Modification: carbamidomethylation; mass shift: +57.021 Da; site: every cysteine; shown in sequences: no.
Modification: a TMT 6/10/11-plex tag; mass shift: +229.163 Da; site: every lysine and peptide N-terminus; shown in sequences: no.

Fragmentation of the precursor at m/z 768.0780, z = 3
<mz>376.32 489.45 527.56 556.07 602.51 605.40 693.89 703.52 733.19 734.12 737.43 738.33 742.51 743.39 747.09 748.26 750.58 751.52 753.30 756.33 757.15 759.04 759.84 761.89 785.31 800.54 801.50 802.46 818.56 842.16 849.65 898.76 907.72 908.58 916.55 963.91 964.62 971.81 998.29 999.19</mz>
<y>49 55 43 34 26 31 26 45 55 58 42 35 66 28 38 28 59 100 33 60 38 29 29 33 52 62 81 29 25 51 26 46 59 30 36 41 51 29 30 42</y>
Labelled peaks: 376.32 = y1, 489.45 = y2, 602.51 = y3, 703.52 = y4, 818.56 = y5, 693.89 = y11^2+, 751.52 = y12^2+, 849.65 = y14^2+, 971.81 = y16^2+, 605.40 = b3, 801.50 = b5, 916.55 = b6, 527.56 = b7^2+, 556.07 = b8^2+, 800.54 = b13^2+, 907.72 = b15^2+, 963.91 = b16^2+, 802.46 = b5 13C
Peptide matches:
1) MPFPVN(deam)HGASSEDTLLK, 0.90
PTMs: deamidation on N6
Calculated monoisotopic mass: 2301.2081 Da
Share of listed intensity explained: 46%
Cleavages seen: 11 of 16
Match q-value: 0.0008
Order not shown by the fragments: P2-F3, P4-V5, A9-E12

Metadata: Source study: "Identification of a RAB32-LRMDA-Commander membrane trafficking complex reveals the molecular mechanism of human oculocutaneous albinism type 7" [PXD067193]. Sample source (organism): Homo sapiens. The study identifies LRMDA as a Commander (Retriever) binding protein that links Commander to RAB32, and tests its role in melanosome biogenesis and oculocutaneous albinism type 7. GFP-trap interactomes of GFP-LRMDA (wild type and point mutants) versus GFP in RPE1-hTERT cells, and of GFP-VPS26C in MNT1 melanocytes, were quantified with TMT multiplexed proteomics. The sample: material: GFP-trap pulldown from cultured cells; treatment: GFP-trap pull-down; method: TMT 10plex, high-pH fractionated, SPS-MS3, Proteome Discoverer result file. Digestion protease: trypsin. Fragmentation = CID. Fragments were measured at unit resolution, so match them within 0.5 m/z.